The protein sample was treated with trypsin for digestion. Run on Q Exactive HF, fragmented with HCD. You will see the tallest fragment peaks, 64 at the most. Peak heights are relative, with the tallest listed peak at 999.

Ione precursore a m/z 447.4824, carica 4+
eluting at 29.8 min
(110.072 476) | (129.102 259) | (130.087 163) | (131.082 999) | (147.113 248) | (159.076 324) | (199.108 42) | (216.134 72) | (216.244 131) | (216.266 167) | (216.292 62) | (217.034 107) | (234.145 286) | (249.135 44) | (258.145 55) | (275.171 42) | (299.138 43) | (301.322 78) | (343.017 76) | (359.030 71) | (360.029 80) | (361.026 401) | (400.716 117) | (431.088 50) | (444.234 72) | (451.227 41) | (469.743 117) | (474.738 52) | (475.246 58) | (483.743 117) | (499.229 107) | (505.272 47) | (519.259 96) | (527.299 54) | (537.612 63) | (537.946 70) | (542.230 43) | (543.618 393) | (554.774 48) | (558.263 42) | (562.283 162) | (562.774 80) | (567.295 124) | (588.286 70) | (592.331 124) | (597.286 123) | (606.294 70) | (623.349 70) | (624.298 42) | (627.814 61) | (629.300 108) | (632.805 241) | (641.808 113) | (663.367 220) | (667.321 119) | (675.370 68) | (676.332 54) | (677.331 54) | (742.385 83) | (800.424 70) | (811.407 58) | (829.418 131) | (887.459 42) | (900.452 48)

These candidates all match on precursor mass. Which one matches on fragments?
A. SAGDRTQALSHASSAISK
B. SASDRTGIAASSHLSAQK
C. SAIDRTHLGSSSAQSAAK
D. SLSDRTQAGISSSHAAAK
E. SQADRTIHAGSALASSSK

The answer is A.

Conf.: 99%
Matched peaks: 110.07 is imm H | 129.10 is y1-H2O | 130.09 is y1-NH3 | 131.08 is a2 | 147.11 is y1 | 159.08 is b2 | 216.13 is y2-H2O | 234.15 is y2 | 400.72 is y8^2 | 444.23 is y9^2 | 543.62 is y16^3 | 562.77 is b11^2 | 567.30 is y17^3 | 592.33 is y6 | 632.81 is b13-H2O^2 | 641.81 is b13^2 | 663.37 is y7 | 800.42 is y8 | 887.46 is y9 | 900.45 is b9